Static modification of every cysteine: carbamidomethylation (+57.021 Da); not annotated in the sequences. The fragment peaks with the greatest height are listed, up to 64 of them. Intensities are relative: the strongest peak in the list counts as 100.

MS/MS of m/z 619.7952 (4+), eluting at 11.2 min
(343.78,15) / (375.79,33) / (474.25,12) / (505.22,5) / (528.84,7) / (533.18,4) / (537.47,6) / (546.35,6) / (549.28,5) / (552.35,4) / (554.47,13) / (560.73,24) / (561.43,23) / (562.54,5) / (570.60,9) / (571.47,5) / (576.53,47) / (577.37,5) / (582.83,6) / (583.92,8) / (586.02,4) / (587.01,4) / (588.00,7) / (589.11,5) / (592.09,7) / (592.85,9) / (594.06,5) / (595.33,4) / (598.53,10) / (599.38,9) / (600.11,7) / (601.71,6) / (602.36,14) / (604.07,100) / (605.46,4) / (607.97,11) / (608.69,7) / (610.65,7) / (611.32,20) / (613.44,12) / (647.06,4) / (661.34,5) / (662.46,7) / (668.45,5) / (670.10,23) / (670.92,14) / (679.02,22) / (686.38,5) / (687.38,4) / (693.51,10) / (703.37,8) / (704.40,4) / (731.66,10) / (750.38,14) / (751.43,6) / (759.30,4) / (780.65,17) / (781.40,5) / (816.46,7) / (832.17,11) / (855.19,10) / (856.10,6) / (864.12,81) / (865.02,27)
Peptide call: HM(+15.99)VTHKPGTDQHQM(+15.99)LTQGAGNR, probability 98%
Modifications: oxidation on M2 and oxidation on M14
Calculated mass: 2475.1496 Da
Share of listed intensity explained: 40%
Order taken from the database: V3-K6, P7-D10, Q11-H12, Q13-M14, G18-R22
Marked peaks: 375.79 [b6^2], 474.25 [y5], 554.47 [b14^3], 560.73 [b10^2], 576.53 [y16^3], 602.36 [y6], 679.02 [y12^2], 693.51 [b12^2], 703.37 [y7], 704.40 [y7 isotope], 731.66 [y20^3], 750.38 [b6], 751.43 [b6 isotope], 780.65 [y21^3], 816.46 [y8], 864.12 [y16^2]

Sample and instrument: Mass spectrometer: Orbitrap Fusion ETD. Fragmentation method: CID. MS2 resolution: low (0.5 m/z tolerance). The peptides are synthetic standards.